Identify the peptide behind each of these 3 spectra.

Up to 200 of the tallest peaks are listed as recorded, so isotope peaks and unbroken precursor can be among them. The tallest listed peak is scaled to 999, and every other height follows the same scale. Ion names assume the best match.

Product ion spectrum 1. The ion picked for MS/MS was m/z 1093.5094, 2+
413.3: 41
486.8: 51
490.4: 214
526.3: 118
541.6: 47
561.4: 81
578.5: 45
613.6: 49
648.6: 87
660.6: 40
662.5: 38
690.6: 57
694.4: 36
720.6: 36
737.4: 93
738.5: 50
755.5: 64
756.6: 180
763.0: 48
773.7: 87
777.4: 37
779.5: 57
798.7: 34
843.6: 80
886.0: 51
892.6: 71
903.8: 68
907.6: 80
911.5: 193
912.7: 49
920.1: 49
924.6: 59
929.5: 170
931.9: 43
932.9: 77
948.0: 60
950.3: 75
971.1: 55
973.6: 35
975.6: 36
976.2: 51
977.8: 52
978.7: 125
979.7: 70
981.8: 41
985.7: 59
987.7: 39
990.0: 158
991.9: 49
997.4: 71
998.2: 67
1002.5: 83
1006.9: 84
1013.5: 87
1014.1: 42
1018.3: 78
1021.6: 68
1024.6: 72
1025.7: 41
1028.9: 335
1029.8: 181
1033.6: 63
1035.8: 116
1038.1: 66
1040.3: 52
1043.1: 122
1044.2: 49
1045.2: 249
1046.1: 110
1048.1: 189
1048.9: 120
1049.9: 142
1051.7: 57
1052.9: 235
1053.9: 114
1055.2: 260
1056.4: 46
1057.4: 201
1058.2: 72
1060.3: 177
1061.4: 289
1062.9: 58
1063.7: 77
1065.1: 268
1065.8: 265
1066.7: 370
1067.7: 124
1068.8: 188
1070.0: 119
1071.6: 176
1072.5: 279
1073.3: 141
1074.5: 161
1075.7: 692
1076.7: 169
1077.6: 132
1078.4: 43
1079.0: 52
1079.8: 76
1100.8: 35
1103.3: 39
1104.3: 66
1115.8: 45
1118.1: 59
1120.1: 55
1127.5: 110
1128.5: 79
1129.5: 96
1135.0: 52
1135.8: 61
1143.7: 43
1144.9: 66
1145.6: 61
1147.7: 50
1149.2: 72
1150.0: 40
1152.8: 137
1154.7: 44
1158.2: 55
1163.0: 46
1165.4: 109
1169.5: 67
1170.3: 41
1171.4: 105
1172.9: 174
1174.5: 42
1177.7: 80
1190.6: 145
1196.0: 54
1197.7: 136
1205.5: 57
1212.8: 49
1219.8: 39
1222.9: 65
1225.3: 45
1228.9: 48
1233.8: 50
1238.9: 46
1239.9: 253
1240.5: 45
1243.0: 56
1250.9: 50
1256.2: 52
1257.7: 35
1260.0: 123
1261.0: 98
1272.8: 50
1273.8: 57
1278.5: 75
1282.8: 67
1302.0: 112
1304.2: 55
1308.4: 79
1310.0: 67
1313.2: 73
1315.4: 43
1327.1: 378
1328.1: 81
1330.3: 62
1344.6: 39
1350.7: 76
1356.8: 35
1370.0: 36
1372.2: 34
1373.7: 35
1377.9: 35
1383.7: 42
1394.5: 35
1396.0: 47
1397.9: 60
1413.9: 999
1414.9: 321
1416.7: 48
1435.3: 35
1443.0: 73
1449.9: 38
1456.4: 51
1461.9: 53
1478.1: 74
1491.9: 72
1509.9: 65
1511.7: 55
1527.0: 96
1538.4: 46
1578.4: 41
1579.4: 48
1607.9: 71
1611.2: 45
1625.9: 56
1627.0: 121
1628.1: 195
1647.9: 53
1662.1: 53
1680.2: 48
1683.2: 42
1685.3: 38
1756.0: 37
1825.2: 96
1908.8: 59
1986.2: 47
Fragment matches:
- y5, 490.4
- b5-H2O, 541.6
- y6, 561.4
- b6, 660.6
- y7, 690.6
- b7-NH3, 756.6
- b7, 773.7
- b8-NH3, 843.6
- y10, 978.7
- y10 isotope, 979.7
- a10, 1006.9
- y11, 1065.8
- y12, 1152.8
- y13, 1239.9
- y14, 1327.1
- y14 isotope, 1328.1
- y15, 1413.9
- y15 isotope, 1414.9
- y16, 1527.0
- b16-H2O, 1607.9
- b16, 1625.9
- y17, 1628.1
- y18, 1756.0
- b19, 1825.2
Possible sequences: {"SEITQTISSSSSSNSEAGATNK": "99%"}
Chemical formula: C85H144N26O41
Error: +2.8 ppm
From protein: Biogenesis factor required for ATP synthase 1-like C-terminal domain-containing protein (SELMODRAFT_85565, D8R677)
Taxon: Selaginella moellendorffii
Neutral mass: 2185.004 Da

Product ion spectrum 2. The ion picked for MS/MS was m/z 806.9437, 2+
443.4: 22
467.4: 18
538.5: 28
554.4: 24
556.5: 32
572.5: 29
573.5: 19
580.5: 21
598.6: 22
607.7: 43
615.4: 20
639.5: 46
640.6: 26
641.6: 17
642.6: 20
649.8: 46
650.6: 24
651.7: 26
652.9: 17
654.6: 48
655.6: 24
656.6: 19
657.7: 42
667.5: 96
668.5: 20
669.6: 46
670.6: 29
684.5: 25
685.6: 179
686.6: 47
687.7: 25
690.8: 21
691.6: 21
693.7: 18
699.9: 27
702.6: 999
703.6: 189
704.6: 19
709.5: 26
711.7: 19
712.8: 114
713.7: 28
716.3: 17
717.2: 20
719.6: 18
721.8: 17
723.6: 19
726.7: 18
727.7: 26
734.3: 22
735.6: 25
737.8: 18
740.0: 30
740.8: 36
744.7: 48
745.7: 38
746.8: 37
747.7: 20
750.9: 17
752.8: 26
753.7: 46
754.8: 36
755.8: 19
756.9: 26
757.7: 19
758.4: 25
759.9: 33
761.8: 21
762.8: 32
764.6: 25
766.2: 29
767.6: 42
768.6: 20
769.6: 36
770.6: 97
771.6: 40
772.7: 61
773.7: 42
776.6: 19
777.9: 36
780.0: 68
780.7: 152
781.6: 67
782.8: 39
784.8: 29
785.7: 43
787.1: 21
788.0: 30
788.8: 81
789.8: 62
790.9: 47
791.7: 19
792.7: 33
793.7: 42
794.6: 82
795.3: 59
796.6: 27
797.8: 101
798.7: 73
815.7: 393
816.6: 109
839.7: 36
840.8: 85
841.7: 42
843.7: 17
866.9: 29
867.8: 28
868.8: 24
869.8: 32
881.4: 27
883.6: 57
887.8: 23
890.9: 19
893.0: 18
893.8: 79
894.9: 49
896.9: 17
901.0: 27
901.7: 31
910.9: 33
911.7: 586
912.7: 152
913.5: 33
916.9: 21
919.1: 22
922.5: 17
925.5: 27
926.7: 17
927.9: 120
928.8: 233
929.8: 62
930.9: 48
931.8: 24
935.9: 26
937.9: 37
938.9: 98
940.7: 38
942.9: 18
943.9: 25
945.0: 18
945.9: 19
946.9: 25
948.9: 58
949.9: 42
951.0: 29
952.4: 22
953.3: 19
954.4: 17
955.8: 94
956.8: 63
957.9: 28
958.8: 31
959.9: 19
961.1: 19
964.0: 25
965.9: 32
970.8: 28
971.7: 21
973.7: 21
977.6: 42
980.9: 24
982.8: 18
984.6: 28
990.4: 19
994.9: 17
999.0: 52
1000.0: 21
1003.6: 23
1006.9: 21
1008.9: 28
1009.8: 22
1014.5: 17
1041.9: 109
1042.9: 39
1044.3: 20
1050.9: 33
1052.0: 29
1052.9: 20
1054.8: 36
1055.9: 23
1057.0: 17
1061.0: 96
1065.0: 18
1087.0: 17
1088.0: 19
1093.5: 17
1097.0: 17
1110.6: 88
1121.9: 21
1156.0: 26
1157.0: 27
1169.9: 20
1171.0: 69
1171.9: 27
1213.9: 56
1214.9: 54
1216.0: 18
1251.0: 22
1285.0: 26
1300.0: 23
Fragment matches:
- b5, 572.5
- b6-H2O, 667.5
- b6-H2O isotope, 668.5
- b6, 685.6
- b6 isotope, 686.6
- y6, 702.6
- y6 isotope, 703.6
- a7, 770.6
- b7-H2O, 780.7
- b7-H2O isotope, 781.6
- y7, 815.7
- y7 isotope, 816.6
- b8, 911.7
- b8 isotope, 912.7
- y8, 928.8
- y8 isotope, 929.8
- y9, 1041.9
- y9 isotope, 1042.9
- b10, 1121.9
- b11, 1251.0
- y11, 1300.0
Possible sequences: {"ELAEELLLPLETSR": "90%"}
Chemical formula: C71H121N17O25
Error: +0.6 ppm
Neutral mass: 1611.873 Da

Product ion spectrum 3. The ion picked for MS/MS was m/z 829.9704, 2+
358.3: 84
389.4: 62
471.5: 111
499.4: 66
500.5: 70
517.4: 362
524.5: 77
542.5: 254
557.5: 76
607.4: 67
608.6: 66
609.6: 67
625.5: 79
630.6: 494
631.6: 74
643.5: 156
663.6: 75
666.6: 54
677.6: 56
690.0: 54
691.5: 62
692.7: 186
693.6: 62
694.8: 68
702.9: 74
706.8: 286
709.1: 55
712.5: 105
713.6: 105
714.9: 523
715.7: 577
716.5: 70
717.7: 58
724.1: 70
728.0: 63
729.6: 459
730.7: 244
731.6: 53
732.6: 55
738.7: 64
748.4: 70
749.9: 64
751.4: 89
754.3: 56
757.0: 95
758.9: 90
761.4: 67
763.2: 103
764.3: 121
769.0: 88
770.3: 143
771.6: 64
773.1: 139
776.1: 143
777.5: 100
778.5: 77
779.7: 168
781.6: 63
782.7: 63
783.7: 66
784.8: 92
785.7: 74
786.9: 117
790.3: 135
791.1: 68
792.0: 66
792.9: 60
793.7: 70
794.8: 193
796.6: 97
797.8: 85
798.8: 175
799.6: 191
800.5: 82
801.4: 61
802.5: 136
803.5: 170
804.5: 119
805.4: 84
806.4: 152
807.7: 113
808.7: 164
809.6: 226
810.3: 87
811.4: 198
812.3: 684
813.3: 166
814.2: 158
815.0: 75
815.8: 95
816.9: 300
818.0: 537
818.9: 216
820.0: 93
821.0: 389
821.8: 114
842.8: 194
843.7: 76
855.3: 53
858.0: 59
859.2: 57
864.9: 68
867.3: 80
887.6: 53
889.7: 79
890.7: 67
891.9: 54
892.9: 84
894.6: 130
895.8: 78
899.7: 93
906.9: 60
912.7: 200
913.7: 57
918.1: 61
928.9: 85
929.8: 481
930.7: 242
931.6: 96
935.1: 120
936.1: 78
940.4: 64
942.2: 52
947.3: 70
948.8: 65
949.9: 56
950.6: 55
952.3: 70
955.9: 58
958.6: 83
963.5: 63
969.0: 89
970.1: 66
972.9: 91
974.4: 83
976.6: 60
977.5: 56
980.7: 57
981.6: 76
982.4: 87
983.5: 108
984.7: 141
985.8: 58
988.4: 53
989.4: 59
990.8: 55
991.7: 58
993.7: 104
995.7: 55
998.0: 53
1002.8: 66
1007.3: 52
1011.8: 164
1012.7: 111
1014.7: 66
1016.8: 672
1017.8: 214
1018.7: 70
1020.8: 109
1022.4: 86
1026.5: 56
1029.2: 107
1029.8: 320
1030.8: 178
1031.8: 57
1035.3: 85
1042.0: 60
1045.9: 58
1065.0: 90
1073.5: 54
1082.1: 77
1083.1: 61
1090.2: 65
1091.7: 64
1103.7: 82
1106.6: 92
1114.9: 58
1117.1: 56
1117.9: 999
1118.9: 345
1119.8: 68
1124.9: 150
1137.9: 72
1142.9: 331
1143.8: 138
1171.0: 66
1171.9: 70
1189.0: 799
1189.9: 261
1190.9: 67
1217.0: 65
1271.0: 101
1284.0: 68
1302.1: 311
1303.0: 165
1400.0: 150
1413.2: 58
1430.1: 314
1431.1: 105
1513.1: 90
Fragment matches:
- b3, 358.3
- y3, 389.4
- b4, 471.5
- y4, 517.4
- b5-H2O, 524.5
- b5, 542.5
- b6-H2O, 625.5
- y5, 630.6
- y5 isotope, 631.6
- b6, 643.5
- b7-H2O or y6-NH3, 712.5
- b7-NH3, 713.6
- y13++, 715.7
- y6, 729.6
- y14++, 779.7
- b8-H2O, 799.6
- b8-H2O isotope, 800.5
- prec-H2O++, 821.0
- y7, 842.8
- y7 isotope, 843.7
- b9-H2O or y8-NH3, 912.7
- y8, 929.8
- b10-H2O, 1011.8
- y9, 1016.8
- y9 isotope, 1017.8
- b10, 1029.8
- b10 isotope, 1030.8
- y10, 1117.9
- y10 isotope, 1118.9
- b11-H2O, 1124.9
- b11, 1142.9
- b11 isotope, 1143.8
- y11-NH3, 1171.9
- y11, 1189.0
- y11 isotope, 1189.9
- b12, 1271.0
- y12-H2O, 1284.0
- y12, 1302.1
- y12 isotope, 1303.0
- b13, 1400.0
- y13, 1430.1
- y13 isotope, 1431.1
- b14, 1513.1
Possible sequences: {"TQQLATSSLVIQELK": "99%"}
Chemical formula: C72H127N19O25
Error: +0.7 ppm
From protein: VWFA domain-containing protein (SELMODRAFT_444452, D8SAP2)
Taxon: Selaginella moellendorffii
Neutral mass: 1657.926 Da

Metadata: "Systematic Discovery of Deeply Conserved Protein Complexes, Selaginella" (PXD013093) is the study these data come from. In terms of species, the sample is from Selaginella moellendorffii. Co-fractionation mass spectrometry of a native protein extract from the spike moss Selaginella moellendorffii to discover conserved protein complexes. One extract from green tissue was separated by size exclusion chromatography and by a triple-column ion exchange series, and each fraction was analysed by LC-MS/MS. The sample: run type: fraction series; material: green tissue; extract: native protein extract, size exclusion chromatography; fraction: SEC fraction 23. Digestion protease: trypsin. Data acquired on Orbitrap Fusion Lumos. Expect fragment mass errors of up to 0.5 m/z.